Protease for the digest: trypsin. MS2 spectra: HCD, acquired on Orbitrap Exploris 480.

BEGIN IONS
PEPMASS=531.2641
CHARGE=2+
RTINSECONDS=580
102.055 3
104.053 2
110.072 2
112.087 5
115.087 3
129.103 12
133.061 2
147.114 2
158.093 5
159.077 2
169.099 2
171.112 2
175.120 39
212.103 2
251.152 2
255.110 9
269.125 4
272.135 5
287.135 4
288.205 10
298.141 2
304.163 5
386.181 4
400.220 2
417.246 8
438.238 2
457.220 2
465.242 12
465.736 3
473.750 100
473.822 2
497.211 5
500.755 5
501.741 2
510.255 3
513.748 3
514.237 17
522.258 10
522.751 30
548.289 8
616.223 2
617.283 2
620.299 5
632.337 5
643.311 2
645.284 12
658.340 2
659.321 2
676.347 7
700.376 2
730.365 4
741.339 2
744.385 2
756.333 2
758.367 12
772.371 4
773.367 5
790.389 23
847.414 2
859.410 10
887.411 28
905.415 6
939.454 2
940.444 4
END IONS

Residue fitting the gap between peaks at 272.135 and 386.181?
The match is asparagine (N): gap 114.046, residue mass 114.043.

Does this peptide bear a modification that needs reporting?
Nope.

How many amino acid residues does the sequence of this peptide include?
Length: 8 residues.

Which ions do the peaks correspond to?
102.055 Imm-E | 104.053 Imm-M | 112.087 Imm-R-NH3 | 158.093 y1-NH3 | 175.120 y1 | 255.110 b2-NH3 | 272.135 b2 | 287.135 y2-NH3 | 304.163 y2 | 386.181 b3 | 400.220 y3-NH3 | 417.246 y3 | 465.242 y7-NH3++ | 473.750 y7++ | 497.211 b4-NH3 | 514.237 b4 | 522.258 p-H2O++ | 522.751 p-NH3++ | 548.289 y4 | 617.283 a5 | 645.284 b5 | 658.340 y5-H2O | 659.321 y5-NH3 | 676.347 y5 | 730.365 a6 | 741.339 b6-NH3 | 758.367 b6 | 772.371 y6-H2O | 773.367 y6-NH3 | 790.389 y6 | 859.410 a7 | 887.411 b7

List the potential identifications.
DRNQMLER
Confidence: 99%